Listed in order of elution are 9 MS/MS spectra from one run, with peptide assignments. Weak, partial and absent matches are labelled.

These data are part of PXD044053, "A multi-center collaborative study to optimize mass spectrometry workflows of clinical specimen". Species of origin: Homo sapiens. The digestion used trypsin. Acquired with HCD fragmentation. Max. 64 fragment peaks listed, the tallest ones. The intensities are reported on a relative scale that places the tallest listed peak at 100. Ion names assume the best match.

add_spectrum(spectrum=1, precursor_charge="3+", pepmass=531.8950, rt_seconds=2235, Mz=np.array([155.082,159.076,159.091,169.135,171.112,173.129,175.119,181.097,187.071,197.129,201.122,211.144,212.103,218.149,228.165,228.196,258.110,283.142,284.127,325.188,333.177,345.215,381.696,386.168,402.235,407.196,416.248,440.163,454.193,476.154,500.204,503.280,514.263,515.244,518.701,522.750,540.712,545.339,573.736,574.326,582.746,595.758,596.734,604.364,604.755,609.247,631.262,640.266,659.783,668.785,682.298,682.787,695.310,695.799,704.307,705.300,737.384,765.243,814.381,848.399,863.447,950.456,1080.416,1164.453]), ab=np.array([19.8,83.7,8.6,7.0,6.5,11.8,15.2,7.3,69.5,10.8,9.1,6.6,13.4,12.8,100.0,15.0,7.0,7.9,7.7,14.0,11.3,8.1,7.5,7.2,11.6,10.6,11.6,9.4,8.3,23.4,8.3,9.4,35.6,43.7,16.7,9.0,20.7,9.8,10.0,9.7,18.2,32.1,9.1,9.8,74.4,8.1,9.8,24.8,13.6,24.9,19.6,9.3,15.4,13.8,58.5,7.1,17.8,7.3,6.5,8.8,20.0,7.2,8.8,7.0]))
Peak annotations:
159.076	a2
187.071	b2
258.110	b3
283.142	int(QGP)
345.215	y3
386.168	b5
402.235	y4
595.758	y11-18^2
604.755	y11^2
631.262	y12-18^2
640.266	y12^2
659.783	y13-18^2
668.785	y13^2
695.310	y14-18^2
695.799	y14-17^2
704.307	y14^2
Candidates:
- GEAGAPGEEDIQGPTK with a calcium ion in place of two protons (+37.947 Da); the site is not settled - 40%

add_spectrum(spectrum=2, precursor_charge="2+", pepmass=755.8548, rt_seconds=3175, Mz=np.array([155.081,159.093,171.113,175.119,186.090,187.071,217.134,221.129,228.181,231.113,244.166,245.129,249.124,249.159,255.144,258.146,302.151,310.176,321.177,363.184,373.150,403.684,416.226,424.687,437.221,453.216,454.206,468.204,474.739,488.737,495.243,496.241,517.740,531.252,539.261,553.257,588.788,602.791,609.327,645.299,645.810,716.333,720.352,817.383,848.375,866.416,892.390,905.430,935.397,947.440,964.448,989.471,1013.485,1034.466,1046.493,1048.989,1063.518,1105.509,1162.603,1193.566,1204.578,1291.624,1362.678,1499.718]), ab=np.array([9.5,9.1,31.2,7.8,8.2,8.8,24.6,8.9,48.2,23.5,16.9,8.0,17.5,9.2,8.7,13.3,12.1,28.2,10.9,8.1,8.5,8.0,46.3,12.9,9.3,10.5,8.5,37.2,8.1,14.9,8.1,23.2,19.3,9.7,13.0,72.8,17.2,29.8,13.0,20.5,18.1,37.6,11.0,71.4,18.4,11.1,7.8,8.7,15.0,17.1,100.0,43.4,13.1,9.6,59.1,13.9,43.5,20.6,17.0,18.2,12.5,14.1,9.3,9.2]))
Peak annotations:
175.119	y1
495.243	y8^2
645.810	y11^2
989.471	y8
1046.493	y9
1193.566	y10
Candidates:
- YGPFGPEM(+31.99)TNPLR - 40%

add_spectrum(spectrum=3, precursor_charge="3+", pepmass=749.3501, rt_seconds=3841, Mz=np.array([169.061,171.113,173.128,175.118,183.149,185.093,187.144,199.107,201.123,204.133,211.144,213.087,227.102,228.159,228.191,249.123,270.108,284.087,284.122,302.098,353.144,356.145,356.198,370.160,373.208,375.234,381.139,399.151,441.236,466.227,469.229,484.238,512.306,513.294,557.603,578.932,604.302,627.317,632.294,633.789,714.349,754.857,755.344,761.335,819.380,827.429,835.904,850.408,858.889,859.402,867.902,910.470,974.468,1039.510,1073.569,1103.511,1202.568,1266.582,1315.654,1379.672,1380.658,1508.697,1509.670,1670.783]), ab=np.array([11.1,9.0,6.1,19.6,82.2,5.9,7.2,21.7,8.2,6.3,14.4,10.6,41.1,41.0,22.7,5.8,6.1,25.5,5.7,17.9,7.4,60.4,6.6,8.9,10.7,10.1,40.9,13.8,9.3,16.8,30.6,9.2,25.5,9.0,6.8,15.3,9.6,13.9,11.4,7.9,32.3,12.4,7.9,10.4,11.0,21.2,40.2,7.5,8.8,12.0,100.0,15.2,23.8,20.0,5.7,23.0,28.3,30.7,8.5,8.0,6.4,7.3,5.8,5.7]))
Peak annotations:
169.061	b2-18
175.118	y1
270.108	int(GDP)
284.087	b3-18
302.098	b3
356.145	int(PEE)
375.234	y3
381.139	b4-18
399.151	b4
469.229	int(IPEE)
627.317	y5
632.294	int(PEELY)
633.789	y10^2
714.349	y6
754.857	y12^2
761.335	int(PEELYE)
819.380	y13^2
827.429	y7
835.904	y14-64^2
858.889	y14-18^2
867.902	y14^2
910.470	y8-64
974.468	y8
1039.510	y9-64
1103.511	y9
1202.568	y10-64
1266.582	y10
1315.654	y11-64
1379.672	y11
1508.697	y12
Candidates:
- EGDPIPEELYEM(+15.99)LSDHSIR - 99%
PTMs: oxidation on M12; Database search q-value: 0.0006

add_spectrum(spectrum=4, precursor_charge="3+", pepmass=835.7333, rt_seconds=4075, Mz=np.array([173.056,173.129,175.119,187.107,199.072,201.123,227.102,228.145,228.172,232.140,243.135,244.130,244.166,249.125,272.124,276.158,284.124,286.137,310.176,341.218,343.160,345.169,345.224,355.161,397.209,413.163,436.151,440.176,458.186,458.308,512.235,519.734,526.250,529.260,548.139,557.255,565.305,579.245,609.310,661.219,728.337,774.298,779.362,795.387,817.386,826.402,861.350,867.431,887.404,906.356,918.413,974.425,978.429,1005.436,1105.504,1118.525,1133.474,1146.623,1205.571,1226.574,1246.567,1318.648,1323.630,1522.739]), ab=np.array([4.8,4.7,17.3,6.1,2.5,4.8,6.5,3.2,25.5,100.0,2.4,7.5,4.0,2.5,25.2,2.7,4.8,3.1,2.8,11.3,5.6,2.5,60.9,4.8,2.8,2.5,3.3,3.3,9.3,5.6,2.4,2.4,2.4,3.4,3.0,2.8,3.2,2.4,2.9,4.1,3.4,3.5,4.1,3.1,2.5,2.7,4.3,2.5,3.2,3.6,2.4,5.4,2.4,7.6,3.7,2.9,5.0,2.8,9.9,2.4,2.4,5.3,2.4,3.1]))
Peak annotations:
173.056	b2
173.129	int(SI-28)
175.119	y1
187.107	int(VS)
201.123	int(SI)
232.140	y2
243.135	int(IE)
244.130	a3
272.124	b3
286.137	int(VAD)
343.160	b4
345.224	y3
440.176	b5-18
458.186	b5
458.308	y4
529.260	a6
557.255	b6
918.413	y8
1005.436	y9
1118.525	y10
1318.648	y12
Candidates:
- DGVADVSIEDSVISLSGDHC(+47.98)IIGR - 90%
PTMs: trioxidation on C20; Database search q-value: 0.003

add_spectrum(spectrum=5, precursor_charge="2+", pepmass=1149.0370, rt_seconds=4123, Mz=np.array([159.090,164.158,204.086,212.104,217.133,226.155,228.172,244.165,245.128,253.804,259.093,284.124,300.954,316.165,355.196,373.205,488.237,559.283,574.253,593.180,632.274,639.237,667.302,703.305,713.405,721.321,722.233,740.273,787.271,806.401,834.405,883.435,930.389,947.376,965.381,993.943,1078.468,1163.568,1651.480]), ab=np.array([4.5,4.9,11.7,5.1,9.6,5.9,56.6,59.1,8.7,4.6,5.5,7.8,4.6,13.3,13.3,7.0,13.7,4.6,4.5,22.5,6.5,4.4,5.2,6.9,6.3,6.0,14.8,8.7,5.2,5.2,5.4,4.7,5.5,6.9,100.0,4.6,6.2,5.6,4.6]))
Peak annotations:
217.133	int(FP-28)
226.155	y2-18
244.165	y2
245.128	int(FP)
259.093	b2
316.165	int(PFA)
355.196	y3-18
373.205	y3
488.237	y4
632.274	b5-18
639.237	y5
703.305	b6-18
721.321	b6
722.233	int(PQTC(+47.98)DE)
740.273	y6
834.405	b7
947.376	y8-18
965.381	y8
1078.468	y9
Candidates:
- EEFPFALGVQTLPQTC(+47.98)DEPK - 90%
PTMs: trioxidation on C16; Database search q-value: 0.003

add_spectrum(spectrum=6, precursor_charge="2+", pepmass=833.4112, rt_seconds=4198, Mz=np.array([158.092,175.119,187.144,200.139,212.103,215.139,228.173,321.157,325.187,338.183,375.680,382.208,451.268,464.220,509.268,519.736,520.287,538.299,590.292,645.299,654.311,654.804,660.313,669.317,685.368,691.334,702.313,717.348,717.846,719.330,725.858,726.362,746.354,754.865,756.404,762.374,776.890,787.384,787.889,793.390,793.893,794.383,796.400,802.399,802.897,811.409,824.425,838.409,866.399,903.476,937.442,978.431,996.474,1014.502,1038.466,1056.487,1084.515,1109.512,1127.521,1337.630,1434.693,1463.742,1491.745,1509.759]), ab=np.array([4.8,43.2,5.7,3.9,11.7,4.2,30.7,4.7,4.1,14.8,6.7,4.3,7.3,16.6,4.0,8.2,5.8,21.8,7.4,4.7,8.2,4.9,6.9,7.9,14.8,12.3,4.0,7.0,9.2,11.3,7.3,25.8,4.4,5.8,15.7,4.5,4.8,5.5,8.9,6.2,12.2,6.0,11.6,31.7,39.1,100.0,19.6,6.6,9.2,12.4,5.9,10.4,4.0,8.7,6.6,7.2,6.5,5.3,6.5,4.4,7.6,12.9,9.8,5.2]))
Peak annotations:
158.092	y1-17
175.119	y1
187.144	a2
215.139	b2
321.157	y2-17
325.187	int(PNL)
338.183	y2
451.268	y3
519.736	y8-18^2
520.287	y4-18
538.299	y4
669.317	y11-17^2
685.368	y5
717.348	y12-18^2
717.846	y12-17^2
756.404	y6
903.476	y7
1038.466	y8-18
1056.487	y8
1109.512	y9-18
1127.521	y9
1337.630	y11-17
Candidates:
- ITPNLAEFAFSLYR, carrying an aluminium ion in place of three protons (+23.958 Da) at an undetermined site - 90%

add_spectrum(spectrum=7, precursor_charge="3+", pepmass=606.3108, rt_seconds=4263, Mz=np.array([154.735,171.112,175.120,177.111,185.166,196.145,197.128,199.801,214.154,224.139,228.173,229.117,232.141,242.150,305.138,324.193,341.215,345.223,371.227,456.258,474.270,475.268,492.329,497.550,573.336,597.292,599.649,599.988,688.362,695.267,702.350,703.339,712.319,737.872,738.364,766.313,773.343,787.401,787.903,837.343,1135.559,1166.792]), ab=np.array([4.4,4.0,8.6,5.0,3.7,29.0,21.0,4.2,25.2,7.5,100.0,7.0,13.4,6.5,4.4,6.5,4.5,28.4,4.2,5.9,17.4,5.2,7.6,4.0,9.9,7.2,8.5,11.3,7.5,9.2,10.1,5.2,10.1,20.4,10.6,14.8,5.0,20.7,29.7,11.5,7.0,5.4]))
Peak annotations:
175.120	y1
214.154	a2
224.139	b2-18
232.141	y2
242.150	b2
324.193	b3-17
341.215	b3
345.223	y3
456.258	y4-18
474.270	y4
573.336	y5
703.339	y12^2
712.319	y6
1135.559	y9
Candidates:
- QIVAGVNYFLDVELGR with an aluminium ion in place of three protons (+23.958 Da) (unlocalised) - 90%

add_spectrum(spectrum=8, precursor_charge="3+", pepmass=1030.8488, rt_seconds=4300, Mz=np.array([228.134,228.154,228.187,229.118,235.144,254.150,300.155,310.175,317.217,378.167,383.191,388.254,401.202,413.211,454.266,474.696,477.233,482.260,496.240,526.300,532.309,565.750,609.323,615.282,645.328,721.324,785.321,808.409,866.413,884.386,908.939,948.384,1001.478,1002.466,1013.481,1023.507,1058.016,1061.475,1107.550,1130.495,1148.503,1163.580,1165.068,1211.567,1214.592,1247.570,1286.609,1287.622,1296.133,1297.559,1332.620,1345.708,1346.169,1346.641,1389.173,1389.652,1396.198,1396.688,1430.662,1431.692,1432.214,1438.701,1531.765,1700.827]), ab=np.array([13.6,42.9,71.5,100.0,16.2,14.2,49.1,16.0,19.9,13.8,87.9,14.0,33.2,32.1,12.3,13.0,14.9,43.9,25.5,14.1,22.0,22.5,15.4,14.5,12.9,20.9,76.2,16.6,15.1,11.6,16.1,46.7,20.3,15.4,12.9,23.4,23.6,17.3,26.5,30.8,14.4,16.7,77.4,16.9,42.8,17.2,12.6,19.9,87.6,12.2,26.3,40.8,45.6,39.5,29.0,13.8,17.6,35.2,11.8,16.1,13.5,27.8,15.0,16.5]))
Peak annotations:
229.118	b2
300.155	b3
317.217	y3
378.167	int(YVD)
383.191	b4-18
388.254	y4
401.202	b4
477.233	int(VYVD)
482.260	b5-18
532.309	y6
645.328	b6-18
808.409	y8
1001.478	y18^2
1023.507	y10
1058.016	y19^2
1107.550	y20^2
1165.068	y21^2
1214.592	y22^2
1287.622	y23-17^2
1296.133	y23^2
1396.198	y25^2
1396.688	y25^2 isotope
1431.692	y26^2
1700.827	y16
Candidates:
- DLATVYVDVLK(+58.01)DSGRDYVSQFEGSALGK - 70%

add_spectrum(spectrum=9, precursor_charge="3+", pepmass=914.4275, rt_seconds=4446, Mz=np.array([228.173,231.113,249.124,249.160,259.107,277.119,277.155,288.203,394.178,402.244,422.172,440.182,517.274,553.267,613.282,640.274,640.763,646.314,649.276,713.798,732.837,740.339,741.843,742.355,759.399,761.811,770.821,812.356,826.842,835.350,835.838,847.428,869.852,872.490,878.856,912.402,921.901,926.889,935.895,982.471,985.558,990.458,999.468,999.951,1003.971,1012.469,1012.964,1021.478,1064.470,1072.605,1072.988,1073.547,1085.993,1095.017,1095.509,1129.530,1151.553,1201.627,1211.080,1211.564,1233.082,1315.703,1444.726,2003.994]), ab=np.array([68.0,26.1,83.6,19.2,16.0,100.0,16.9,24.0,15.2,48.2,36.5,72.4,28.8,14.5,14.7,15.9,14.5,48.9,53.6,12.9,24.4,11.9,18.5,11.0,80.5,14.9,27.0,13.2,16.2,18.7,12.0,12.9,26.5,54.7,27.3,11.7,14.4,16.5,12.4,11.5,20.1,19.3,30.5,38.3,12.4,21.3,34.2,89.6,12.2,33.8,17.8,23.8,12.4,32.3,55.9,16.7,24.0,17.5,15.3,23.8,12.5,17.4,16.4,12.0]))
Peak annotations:
249.124	a2
249.160	int(YL-28)
259.107	b2-18
277.119	b2
277.155	int(YL)
288.203	y2
402.244	y3
422.172	b3-18
440.182	b3
517.274	y4
553.267	b4
646.314	y5
759.399	y6
872.490	y7
985.558	y8
1012.469	y17-18^2
1012.964	y17-17^2
1021.478	y17^2
1072.605	y9
1085.993	y18-18^2
1095.017	y18^2
1151.553	y19^2
1201.627	y10
1233.082	y20^2
1315.703	y11
1444.726	y12
Candidates:
- EFYLFPTVFDENESLLLEDNIR with a calcium ion in place of two protons (+37.947 Da) (unlocalised) - 90%